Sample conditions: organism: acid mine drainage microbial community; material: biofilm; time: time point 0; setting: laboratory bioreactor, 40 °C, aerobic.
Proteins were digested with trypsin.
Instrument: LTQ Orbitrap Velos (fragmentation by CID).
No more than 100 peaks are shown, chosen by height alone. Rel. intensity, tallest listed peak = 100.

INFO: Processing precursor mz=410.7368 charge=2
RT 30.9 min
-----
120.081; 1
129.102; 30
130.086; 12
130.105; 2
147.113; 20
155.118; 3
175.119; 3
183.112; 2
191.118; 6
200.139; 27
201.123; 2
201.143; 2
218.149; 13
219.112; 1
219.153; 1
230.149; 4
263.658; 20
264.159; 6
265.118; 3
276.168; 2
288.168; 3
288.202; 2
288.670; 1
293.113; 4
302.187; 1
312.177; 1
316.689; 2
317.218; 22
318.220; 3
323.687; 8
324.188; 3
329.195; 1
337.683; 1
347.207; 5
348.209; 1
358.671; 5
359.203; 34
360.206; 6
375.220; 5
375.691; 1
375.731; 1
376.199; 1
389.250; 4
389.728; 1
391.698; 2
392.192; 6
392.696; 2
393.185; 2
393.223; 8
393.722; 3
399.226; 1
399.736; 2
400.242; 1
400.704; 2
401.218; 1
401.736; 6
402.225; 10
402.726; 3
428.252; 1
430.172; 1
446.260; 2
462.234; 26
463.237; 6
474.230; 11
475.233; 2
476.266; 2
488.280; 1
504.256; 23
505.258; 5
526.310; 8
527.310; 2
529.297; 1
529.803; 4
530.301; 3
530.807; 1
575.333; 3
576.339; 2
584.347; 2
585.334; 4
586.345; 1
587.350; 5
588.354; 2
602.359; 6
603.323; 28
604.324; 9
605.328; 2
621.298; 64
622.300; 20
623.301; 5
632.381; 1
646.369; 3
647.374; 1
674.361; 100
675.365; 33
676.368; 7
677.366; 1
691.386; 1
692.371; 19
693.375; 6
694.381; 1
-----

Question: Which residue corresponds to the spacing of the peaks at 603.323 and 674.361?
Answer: Measured gap 71.038 versus residue mass 71.037: a match to alanine (A).

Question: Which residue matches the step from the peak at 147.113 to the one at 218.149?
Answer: They sit 71.036 apart, and that matches alanine (A) (residue mass 71.037).

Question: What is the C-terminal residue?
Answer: Lysine (K).

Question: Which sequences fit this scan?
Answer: AFREVAK [0.98]

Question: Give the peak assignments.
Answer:
120.081  Imm-F
129.102  y1-18
130.086  y1-17
130.105  y1-18 M+1
147.113  y1
191.118  a2
200.139  y2-18
201.123  y2-17
201.143  y2-18 M+1
218.149  y2
219.112  b2
219.153  y2 M+1
317.218  y3
318.220  y3 M+1
337.683  b6^2
401.736  p-18^2
402.225  p-17^2
402.726  p-17^2 M+1
428.252  y4-18
446.260  y4
504.256  b4
505.258  b4 M+1
575.333  a5
576.339  a5 M+1
584.347  y5-18
585.334  y5-17
602.359  y5
603.323  b5
604.324  b5 M+1
605.328  b5 M+2
646.369  a6
647.374  a6 M+1
674.361  b6
675.365  b6 M+1
676.368  b6 M+2
677.366  b6 M+3

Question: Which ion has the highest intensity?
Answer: m/z 674.361 is due to b6, that is, the first 6 residues (AFREVA), charge 1+.